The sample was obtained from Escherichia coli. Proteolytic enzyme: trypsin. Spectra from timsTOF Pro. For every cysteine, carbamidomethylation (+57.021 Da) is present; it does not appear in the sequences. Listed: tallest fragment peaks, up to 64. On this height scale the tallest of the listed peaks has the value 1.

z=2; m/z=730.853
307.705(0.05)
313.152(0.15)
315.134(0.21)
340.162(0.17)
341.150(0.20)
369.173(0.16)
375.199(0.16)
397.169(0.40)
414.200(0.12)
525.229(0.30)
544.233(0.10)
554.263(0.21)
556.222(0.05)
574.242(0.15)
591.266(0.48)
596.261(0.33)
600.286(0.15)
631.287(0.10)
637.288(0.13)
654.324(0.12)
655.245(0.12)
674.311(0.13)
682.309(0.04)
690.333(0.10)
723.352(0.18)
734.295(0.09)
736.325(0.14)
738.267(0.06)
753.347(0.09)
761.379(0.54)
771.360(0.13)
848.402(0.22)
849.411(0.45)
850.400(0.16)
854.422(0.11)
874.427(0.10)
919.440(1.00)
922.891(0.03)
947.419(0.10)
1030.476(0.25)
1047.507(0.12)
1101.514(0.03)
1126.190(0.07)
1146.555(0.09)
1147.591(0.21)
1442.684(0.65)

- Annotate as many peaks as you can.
  - y3, 375.199
- y5, 591.266
- y6, 690.333
- y7, 761.379
- y8, 848.402
- y9, 919.440
- y10, 1047.507
- y11, 1146.555
- b3, 315.134
- b4, 414.200
- b8, 771.360
- y5-NH3, 574.242
- y10-NH3, 1030.476
- b4-NH3, 397.169
- b5-NH3, 525.229
- b6-NH3, 596.261
- b7-H2O, 682.309
- b8-H2O, 753.347

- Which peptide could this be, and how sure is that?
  {"QADVQASAVSENNK": "99%"}

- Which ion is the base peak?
  The identity of the m/z 919.440 peak is y9: the last 9 residues (ASAVSENNK), charge 1+.

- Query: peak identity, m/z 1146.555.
  The signal at m/z 1146.555 is annotated y11: the last 11 residues (VQASAVSENNK), charge 1+.

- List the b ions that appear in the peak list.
  b3, b4 and b8.

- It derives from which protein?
  Cytochrome c peroxidase Ccp (ccp, P37197), residues 36 to 49.